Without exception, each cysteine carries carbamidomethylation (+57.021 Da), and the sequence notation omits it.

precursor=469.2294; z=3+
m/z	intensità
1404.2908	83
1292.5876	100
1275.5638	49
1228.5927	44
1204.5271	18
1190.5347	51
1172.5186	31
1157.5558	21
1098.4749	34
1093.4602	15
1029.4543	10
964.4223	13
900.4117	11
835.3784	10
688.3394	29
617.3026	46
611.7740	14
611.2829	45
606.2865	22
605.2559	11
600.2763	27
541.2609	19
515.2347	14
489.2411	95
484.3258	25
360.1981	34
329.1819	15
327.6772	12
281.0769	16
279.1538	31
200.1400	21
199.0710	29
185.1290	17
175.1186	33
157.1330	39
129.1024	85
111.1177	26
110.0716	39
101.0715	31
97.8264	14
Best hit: IAKEEM(ox)AQENAR, 99%
Mods: oxidation on M6 | Monoisotopic mass: 1404.6667 Da | Precursor error: -0.3 ppm | Explained intensity: 58% | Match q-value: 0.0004 | Protein match: Cysteine desulfurase IscS (iscS, Q9HXI8) | Species: Pseudomonas aeruginosa
Marked peaks: 101.0715 = imm Q | 157.1330 = a2 | 175.1186 = y1 | 185.1290 = b2 | 200.1400 = int(AK) | 329.1819 = int(AKE) | 360.1981 = y3 | 489.2411 = y4 | 515.2347 = b9-NH3²⁺ | 600.2763 = y5-NH3 | 611.2829 = y10²⁺ | 617.3026 = y5 | 688.3394 = y6 | 835.3784 = y7 | 900.4117 = b8-NH3 | 964.4223 = y8 | 1029.4543 = b9-NH3 | 1093.4602 = y9 | 1157.5558 = y10-CH4SO | 1204.5271 = y10-NH3 | 1228.5927 = y11-CH4SO | 1275.5638 = y11-NH3 | 1292.5876 = y11

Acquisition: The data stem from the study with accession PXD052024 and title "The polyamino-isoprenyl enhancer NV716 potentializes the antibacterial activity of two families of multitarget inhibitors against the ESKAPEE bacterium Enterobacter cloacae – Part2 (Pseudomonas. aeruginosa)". Species sampled: Pseudomonas aeruginosa BWHPSA046. Target proteins of the cyclophostin/cyclipostin analog inhibitor probe CyC32yne were captured from a total lysate of Pseudomonas aeruginosa PAO1 by click-chemistry activity-based protein profiling. Probe-treated lysate was compared with a DMSO control lysate by label-free proteomics. Experimental condition: strain: PAO1; material: total cell lysate; extract: streptavidin enrichment of desthiobiotin-clicked proteins. Peptides were produced with trypsin as the protease. Run on Q Exactive Plus. The software merged each recognised isotope cluster into one peak at charge 1.